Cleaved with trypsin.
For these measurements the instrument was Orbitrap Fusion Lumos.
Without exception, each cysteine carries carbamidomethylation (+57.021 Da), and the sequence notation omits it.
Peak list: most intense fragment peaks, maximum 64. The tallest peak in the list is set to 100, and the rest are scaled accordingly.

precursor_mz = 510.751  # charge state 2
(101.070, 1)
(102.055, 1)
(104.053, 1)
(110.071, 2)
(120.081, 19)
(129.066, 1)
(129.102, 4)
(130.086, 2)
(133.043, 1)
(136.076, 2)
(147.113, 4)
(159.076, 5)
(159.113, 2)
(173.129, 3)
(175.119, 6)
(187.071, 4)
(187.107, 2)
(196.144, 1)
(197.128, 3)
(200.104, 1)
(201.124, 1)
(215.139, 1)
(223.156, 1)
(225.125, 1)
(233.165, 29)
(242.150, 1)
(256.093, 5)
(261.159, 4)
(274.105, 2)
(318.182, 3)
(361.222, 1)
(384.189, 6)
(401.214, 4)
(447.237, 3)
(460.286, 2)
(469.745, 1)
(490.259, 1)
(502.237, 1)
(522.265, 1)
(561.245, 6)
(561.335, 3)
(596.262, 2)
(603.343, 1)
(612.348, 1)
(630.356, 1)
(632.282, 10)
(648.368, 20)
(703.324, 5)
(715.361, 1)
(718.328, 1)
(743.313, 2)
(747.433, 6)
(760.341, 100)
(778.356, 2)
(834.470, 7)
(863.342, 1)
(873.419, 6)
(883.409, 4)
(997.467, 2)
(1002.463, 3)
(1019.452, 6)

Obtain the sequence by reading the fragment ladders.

From precursor m/z 510.751 and charge 2+, the neutral mass comes to 1019.487 Da.

y series, read from the C-terminus, starting from water plus a proton (19.018):
y1 175.119: +156.101 = R
y3 401.214: +226.095 = a gap consistent with E + P
y4 561.245: +160.031 = C(+57.02)
y5 632.282: +71.037 = A
y6 703.324: +71.042 = A
y7 760.341: +57.017 = G
y8 873.419: +113.078 = L/I
Last y ion to MH+: 147.08 = F

The b ladder begins at 1.007 (a proton) and is read from the N-terminus:
b2 261.159: +260.152 = a gap consistent with F + L/I
b3 318.182: +57.023 = G

These steps get as far as FLGAAC<gap 226.095>R, leaving the gaps open. L is written for L/I.

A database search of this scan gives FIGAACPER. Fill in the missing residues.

- PE: calculated 226.095, observed 226.095
Its calculated mass is 1019.486 Da, and the precursor gives 1019.487.

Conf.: 99%
Ion assignments: {"175.119": "y1", "401.214": "y3", "561.245": "y4", "632.282": "y5", "703.324": "y6", "760.341": "y7", "873.419": "y8", "261.159": "b2", "318.182": "b3", "384.189": "y3-NH3", "743.313": "y7-NH3", "233.165": "a2", "502.237": "parent-NH3 2+", "101.070": "internal-GA-CO", "129.066": "internal-GA", "200.104": "internal-GAA", "242.150": "internal-IGA", "102.055": "imm(E)", "120.081": "imm(F)", "133.043": "imm(C(cam))"}
Likely co-fragmented peptide: DASVSTVVSR [z=2] - b2 187.071, b3 274.105, y3 361.222, y4 460.286, y5 561.335, y6 648.368, y7 747.433, y8 834.470